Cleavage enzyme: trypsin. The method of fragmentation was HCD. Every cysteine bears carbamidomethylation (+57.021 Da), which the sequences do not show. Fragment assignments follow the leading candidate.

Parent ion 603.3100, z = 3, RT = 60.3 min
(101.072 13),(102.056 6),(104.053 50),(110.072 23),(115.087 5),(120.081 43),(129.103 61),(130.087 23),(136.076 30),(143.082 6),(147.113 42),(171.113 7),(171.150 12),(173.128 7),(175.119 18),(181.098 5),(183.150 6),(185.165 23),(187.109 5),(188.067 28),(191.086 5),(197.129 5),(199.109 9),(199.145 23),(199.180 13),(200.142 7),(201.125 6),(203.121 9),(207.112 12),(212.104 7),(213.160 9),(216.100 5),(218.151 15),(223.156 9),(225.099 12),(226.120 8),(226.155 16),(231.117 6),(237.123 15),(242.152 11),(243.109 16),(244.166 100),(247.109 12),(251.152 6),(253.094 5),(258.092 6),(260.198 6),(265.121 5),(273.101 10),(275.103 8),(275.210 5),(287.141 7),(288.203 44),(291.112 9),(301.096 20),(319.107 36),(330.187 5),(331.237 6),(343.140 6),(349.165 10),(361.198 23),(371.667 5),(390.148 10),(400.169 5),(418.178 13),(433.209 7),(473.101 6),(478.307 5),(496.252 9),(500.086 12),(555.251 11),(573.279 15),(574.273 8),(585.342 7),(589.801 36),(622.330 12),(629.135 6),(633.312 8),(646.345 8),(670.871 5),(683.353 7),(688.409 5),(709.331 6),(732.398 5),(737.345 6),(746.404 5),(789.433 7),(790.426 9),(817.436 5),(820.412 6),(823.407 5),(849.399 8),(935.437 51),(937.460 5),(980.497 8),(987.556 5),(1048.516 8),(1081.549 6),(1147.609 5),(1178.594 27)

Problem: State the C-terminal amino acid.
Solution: K = lysine.

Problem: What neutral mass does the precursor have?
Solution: By the relation M = (m/z − 1.00728) × 3, M is 1806.908 Da.

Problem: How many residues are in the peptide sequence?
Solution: The peptide has 16 residues.

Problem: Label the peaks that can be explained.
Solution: 104.053 (imm(M)) | 110.072 (imm(H)) | 129.103 (y1-H2O) | 130.087 (y1-NH3) | 136.076 (imm(Y)) | 147.113 (y1) | 188.067 (b2) | 226.155 (y2-H2O) | 244.166 (y2) | 291.112 (a3) | 301.096 (b3-H2O) | 319.107 (b3) | 330.187 (internal MVV) | 400.169 (b4-H2O) | 418.178 (b4) | 433.209 (internal PTYA) | 496.252 (y4) | 589.801 (y10++) | 633.312 (y5) | 646.345 (y11++) | 683.353 (internal PTYALH) | 817.436 (y7) | 980.497 (y8) | 1081.549 (y9) | 1178.594 (y10)

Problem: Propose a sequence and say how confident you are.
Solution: (+43.01)-GSMVVIPTYALHHDPK (high, 99%)

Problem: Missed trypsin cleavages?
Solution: Zero.

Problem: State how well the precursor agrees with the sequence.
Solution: With a calculated m/z of 603.3102, the error comes to -0.3 ppm.